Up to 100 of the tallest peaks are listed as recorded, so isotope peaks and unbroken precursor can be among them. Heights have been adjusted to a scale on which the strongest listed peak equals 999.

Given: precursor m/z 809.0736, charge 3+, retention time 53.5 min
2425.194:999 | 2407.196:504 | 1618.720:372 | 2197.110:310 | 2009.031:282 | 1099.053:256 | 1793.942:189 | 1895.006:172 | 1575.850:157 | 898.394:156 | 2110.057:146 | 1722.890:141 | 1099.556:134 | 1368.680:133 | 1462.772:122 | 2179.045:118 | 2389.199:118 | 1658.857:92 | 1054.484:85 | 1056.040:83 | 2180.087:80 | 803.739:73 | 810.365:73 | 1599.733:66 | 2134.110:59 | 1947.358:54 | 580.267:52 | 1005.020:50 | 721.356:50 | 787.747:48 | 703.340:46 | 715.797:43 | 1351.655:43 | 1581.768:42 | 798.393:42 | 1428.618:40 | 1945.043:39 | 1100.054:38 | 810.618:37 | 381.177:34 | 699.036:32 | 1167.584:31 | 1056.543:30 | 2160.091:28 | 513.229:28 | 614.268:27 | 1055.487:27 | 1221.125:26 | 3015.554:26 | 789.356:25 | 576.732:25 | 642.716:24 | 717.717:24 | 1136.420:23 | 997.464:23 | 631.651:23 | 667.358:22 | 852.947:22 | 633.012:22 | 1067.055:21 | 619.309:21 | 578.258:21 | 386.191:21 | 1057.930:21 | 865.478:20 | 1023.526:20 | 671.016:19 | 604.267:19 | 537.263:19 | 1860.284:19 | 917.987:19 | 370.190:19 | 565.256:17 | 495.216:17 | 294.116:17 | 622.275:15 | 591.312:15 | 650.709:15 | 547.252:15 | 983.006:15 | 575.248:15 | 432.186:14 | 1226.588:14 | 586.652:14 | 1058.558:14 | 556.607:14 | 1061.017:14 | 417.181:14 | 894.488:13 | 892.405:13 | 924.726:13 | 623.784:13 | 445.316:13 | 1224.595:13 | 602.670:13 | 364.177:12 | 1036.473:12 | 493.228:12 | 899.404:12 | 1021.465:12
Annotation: 2197.110 -> y19; 2009.031 -> y17; 1099.053 -> y19²⁺; 1793.942 -> y15; 1895.006 -> y16; 1575.850 -> y13; 2110.057 -> y18; 1722.890 -> y14; 1099.556 -> y19²⁺+i; 1462.772 -> y12; 2180.087 -> y19-NH3; 1005.020 -> y17²⁺; 787.747 -> precursor-CH4SO³⁺; 1100.054 -> y19²⁺+2i; 513.229 -> b5-H2O; 614.268 -> b6-H2O; 852.947 -> y14-H2O²⁺; 1067.055 -> y19-CH4SO²⁺
Best match: EVSTNTAM[Oxidation]IQ[Deamidated]TSKTEITELRR - 70%

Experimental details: Sample from Homo sapiens. Recorded for this sample: material: esophageal biopsy. Peptides were generated by digestion with trypsin. Instrument = timsTOF Pro 2.